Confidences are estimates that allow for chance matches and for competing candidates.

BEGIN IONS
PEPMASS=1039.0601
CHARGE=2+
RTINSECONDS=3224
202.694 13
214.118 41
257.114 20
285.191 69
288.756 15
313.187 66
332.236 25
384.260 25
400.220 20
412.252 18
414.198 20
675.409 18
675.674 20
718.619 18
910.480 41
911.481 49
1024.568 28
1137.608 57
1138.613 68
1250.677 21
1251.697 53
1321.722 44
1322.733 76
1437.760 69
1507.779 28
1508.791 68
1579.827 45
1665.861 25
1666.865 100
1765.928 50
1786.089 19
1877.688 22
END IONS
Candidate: GVGVVSAADALNLSFTGVMLR (90%)
Theoretical neutral mass: 2076.1038 Da
Precursor mass error: +0.9 ppm
Cleavages seen: 8 of 20
Precursor neutral mass: 2076.106 Da
Order not fixed by the main ion series: G1-G3, S6-A7, A8-D9, N12-L13, S14-R21
Matched peaks: b3 = 214.12, a4 = 285.19, b4 = 313.19, a5 = 384.26, b5 = 412.25, DALN internal = 414.20, y8 = 910.48, y10 = 1137.61, y10 isotope = 1138.61, y11 = 1250.68, y12 = 1321.72, y14 = 1507.78, y16 = 1665.86

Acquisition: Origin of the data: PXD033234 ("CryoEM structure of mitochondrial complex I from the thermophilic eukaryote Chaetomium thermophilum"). Source organism: Thermochaetoides thermophila. Sample conditions: material: purified mitochondrial complex I. Enzymatic digestion was performed using trypsin. Instrument: Orbitrap Fusion Lumos; fragmentation: HCD.